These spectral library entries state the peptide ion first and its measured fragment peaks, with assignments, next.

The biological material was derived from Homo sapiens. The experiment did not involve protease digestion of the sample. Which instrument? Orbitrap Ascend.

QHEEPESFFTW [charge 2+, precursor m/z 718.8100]
m/z:118.065; h:3
m/z:120.081; h:68; annotation:imm(F)
m/z:130.065; h:4
m/z:132.081; h:5
m/z:136.076; h:5
m/z:146.060; h:5
m/z:159.092; h:16; annotation:imm(W)
m/z:188.071; h:100
m/z:199.108; h:4; annotation:int(EP-CO)
m/z:205.097; h:41; annotation:y1
m/z:207.113; h:4
m/z:220.120; h:3
m/z:221.104; h:4
m/z:227.103; h:7; annotation:int(EP)
m/z:248.114; h:9; annotation:b2-H2O
m/z:249.098; h:14; annotation:b2-NH3
m/z:260.138; h:3
m/z:265.165; h:8
m/z:266.125; h:6; annotation:b2
m/z:288.135; h:5; annotation:y2-H2O
m/z:296.125; h:3
m/z:306.123; h:4
m/z:306.145; h:84; annotation:y2
m/z:378.142; h:8; annotation:b3-NH3
m/z:395.169; h:6; annotation:b3
m/z:396.191; h:3; annotation:int(FFT)
m/z:435.202; h:9; annotation:y3-H2O
m/z:441.249; h:7
m/z:483.703; h:9; annotation:b8-H2O²⁺
m/z:497.240; h:13
m/z:506.199; h:9; annotation:b4-H2O
m/z:507.183; h:25; annotation:b4-NH3
m/z:524.210; h:10; annotation:b4
m/z:566.240; h:5; annotation:b9²⁺
m/z:599.252; h:4
m/z:608.261; h:7
m/z:732.296; h:6; annotation:b6-H2O
m/z:733.280; h:5; annotation:b6-NH3
m/z:750.310; h:4; annotation:b6
m/z:801.315; h:6
m/z:819.328; h:14; annotation:b7-H2O
m/z:837.339; h:15; annotation:b7
m/z:853.348; h:4
m/z:863.286; h:4
m/z:895.401; h:3; annotation:y7-H2O
m/z:896.811; h:4
m/z:901.109; h:3
m/z:905.381; h:3
m/z:948.380; h:5
m/z:949.377; h:12
m/z:955.400; h:5
m/z:966.398; h:25; annotation:b8-H2O
m/z:984.406; h:70; annotation:b8
m/z:1085.476; h:4
m/z:1086.463; h:5
m/z:1103.484; h:7; annotation:a9
m/z:1113.461; h:27; annotation:b9-H2O
m/z:1131.477; h:59; annotation:b9
m/z:1196.494; h:9
m/z:1214.517; h:9; annotation:b10-H2O
m/z:1232.524; h:28; annotation:b10
m/z:1234.508; h:4
m/z:1401.576; h:14
m/z:1911.837; h:9
Match probability: 99%

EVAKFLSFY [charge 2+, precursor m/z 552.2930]
m/z:119.049; h:7
m/z:120.081; h:100; annotation:imm(F)
m/z:123.044; h:6
m/z:129.102; h:14
m/z:132.102; h:10
m/z:133.086; h:5
m/z:136.076; h:53; annotation:imm(Y)
m/z:147.044; h:5
m/z:165.055; h:39
m/z:182.081; h:79; annotation:y1
m/z:183.113; h:25
m/z:184.073; h:5
m/z:187.108; h:8
m/z:187.144; h:4
m/z:200.139; h:7; annotation:int(AK)
m/z:201.124; h:47; annotation:a2
m/z:207.113; h:24
m/z:211.108; h:6; annotation:b2-H2O
m/z:215.139; h:12
m/z:219.135; h:5
m/z:219.149; h:15
m/z:229.119; h:8; annotation:b2
m/z:233.150; h:22
m/z:233.165; h:7
m/z:239.114; h:11
m/z:326.171; h:4
m/z:329.150; h:29; annotation:y2
m/z:352.198; h:10
m/z:476.287; h:6; annotation:int(KFLS)
m/z:529.314; h:6
m/z:539.299; h:6
m/z:542.778; h:5
m/z:546.271; h:6
m/z:547.326; h:10
m/z:557.309; h:19; annotation:b5-H2O
m/z:609.303; h:8
m/z:623.355; h:13
m/z:626.330; h:23
m/z:628.345; h:21
m/z:644.342; h:6
m/z:670.395; h:17; annotation:b6-H2O
m/z:694.394; h:8
m/z:739.414; h:25
m/z:741.428; h:16
m/z:747.419; h:5
m/z:756.386; h:6
m/z:757.430; h:24; annotation:b7-H2O
m/z:773.401; h:9
m/z:775.435; h:12; annotation:b7
m/z:791.412; h:4
m/z:804.432; h:8; annotation:y6
m/z:842.478; h:4
m/z:857.402; h:62
m/z:860.500; h:11
m/z:870.473; h:31
m/z:875.468; h:36; annotation:y7
m/z:886.483; h:7
m/z:904.490; h:16; annotation:b8-H2O
m/z:922.504; h:11; annotation:b8
m/z:953.512; h:14
m/z:955.519; h:4
m/z:971.528; h:11
m/z:1085.532; h:26
m/z:1102.569; h:14
Match probability: 99%

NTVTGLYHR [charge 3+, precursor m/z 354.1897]
m/z:110.060; h:8
m/z:110.071; h:56; annotation:imm(H)
m/z:114.091; h:20
m/z:119.049; h:8
m/z:120.081; h:34
m/z:123.044; h:9
m/z:126.055; h:8
m/z:129.102; h:100
m/z:132.102; h:14
m/z:136.076; h:76; annotation:imm(Y)
m/z:143.082; h:7
m/z:159.113; h:7
m/z:165.055; h:13
m/z:171.077; h:9
m/z:173.129; h:18
m/z:175.119; h:32; annotation:y1
m/z:181.109; h:8
m/z:182.082; h:10
m/z:183.113; h:21
m/z:183.150; h:8
m/z:197.104; h:10
m/z:201.124; h:17
m/z:206.118; h:18
m/z:208.072; h:11
m/z:209.104; h:46
m/z:224.129; h:10
m/z:225.098; h:29
m/z:227.103; h:6
m/z:227.176; h:24
m/z:235.119; h:9
m/z:239.114; h:9
m/z:294.668; h:7; annotation:y4²⁺
m/z:304.177; h:29
m/z:308.157; h:6
m/z:312.177; h:21; annotation:y2
m/z:322.189; h:10
m/z:323.177; h:14; annotation:y5²⁺
m/z:331.704; h:9
m/z:336.149; h:7
m/z:336.194; h:10
m/z:336.229; h:77
m/z:340.708; h:10
m/z:343.197; h:6
m/z:358.214; h:10
m/z:364.696; h:7; annotation:y6-H2O²⁺
m/z:369.722; h:23
m/z:373.702; h:20; annotation:y6²⁺
m/z:383.244; h:9
m/z:386.756; h:7
m/z:393.684; h:8
m/z:399.175; h:13
m/z:407.681; h:9
m/z:408.181; h:16
m/z:416.298; h:7
m/z:429.260; h:14
m/z:431.749; h:8
m/z:451.197; h:9
m/z:475.241; h:56; annotation:y3
m/z:562.268; h:6
m/z:588.330; h:20; annotation:y4
m/z:645.349; h:37; annotation:y5
m/z:674.349; h:10
m/z:713.305; h:12
m/z:746.394; h:27; annotation:y6
Match probability: 99%